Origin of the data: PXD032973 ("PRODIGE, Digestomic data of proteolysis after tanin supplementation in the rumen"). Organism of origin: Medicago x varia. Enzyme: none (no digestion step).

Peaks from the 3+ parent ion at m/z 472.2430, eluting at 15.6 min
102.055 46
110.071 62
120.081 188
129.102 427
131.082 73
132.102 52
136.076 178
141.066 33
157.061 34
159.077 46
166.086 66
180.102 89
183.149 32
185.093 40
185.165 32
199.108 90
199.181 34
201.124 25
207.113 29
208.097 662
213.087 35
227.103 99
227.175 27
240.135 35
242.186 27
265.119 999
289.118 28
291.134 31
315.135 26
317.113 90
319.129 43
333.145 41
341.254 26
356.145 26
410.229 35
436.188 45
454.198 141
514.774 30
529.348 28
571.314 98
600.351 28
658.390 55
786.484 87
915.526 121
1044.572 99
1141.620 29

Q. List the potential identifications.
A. ASDPEEKERLQL, confident, 99%

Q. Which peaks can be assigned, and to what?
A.
102.055  imm E
131.082  a2
132.102  y1
141.066  b2-H2O
159.077  b2
529.348  y4
571.314  y9 2+
658.390  y5
786.484  y6
915.526  y7
1044.572  y8
1141.620  y9

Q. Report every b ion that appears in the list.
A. b2.

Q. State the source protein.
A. Chlorophyll a-b binding protein, chloroplastic (11406674, G7JB75, Medicago truncatula), residues 231 to 242.